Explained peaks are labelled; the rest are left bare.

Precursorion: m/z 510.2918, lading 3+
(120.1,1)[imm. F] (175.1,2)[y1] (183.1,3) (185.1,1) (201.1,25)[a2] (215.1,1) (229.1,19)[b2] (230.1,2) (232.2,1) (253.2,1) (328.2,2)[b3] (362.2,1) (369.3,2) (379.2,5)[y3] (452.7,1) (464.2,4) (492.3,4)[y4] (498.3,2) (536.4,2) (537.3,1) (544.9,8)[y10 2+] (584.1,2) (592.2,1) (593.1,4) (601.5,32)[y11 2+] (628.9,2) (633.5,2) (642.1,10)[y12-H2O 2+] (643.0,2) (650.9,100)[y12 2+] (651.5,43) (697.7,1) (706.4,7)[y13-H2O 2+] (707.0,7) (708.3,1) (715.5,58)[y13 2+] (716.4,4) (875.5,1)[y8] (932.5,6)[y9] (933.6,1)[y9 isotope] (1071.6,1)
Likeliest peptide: VEVLRGPQGTLFGR
Confidence in the match: 99%
Competing matches: none
Elemental formula: C68H113N21O19 | Mass error: +0.9 ppm | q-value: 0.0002 | Observed mass: 1527.854 Da | Order not shown by the fragments: P7-T10, F12-G13

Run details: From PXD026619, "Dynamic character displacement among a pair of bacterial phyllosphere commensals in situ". Species listed for the study: Rhizobium sp. Leaf68 and Sphingomonas sp. Leaf257. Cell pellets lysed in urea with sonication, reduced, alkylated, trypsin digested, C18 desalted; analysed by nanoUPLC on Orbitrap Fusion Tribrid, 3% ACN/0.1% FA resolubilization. Peptides were generated by digestion with trypsin. These are HCD spectra acquired on Orbitrap Fusion. Fragment m/z values are accurate only to about 0.5.